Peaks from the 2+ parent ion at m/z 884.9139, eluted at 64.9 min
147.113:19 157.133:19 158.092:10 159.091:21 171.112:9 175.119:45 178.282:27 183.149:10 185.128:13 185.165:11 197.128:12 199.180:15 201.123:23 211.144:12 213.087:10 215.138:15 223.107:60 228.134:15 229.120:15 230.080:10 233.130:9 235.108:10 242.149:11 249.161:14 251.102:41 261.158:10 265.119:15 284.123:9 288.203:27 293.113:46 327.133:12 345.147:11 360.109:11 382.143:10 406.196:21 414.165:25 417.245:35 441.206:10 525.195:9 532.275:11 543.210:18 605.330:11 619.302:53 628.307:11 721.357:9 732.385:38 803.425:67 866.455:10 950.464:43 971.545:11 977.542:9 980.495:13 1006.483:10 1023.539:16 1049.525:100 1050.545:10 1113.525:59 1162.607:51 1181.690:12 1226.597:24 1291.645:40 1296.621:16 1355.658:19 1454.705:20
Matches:
  SYYELYM(ox)AISDELR, high, 99%
Mods: oxidation on M7
Elemental formula: C79H117N17O27S
Error: +6.0 ppm
Bonds covered: 12 of 13
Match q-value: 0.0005
Identified fragments: {"internal AI-CO": 157.133, "y1-NH3": 158.092, "y1": 175.119, "internal AI": 185.128, "internal IS": 201.123, "a2": 223.107, "b2": 251.102, "internal YE-CO": 265.119, "y2": 288.203, "internal YE": 293.113, "internal YY": 327.133, "internal YM(ox)A": 382.143, "internal YEL": 406.196, "b3": 414.165, "y3": 417.245, "b4-H2O": 525.195, "y4": 532.275, "b4": 543.210, "y5": 619.302, "y6": 732.385, "y7": 803.425, "y8": 950.464, "y9-CH4SO": 1049.525, "y9": 1113.525, "y10-CH4SO": 1162.607, "y10": 1226.597, "y11-CH4SO": 1291.645, "y11": 1355.658, "y12-CH4SO": 1454.705}

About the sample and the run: Protein cleavage by trypsin. Instrument = Orbitrap Fusion Lumos.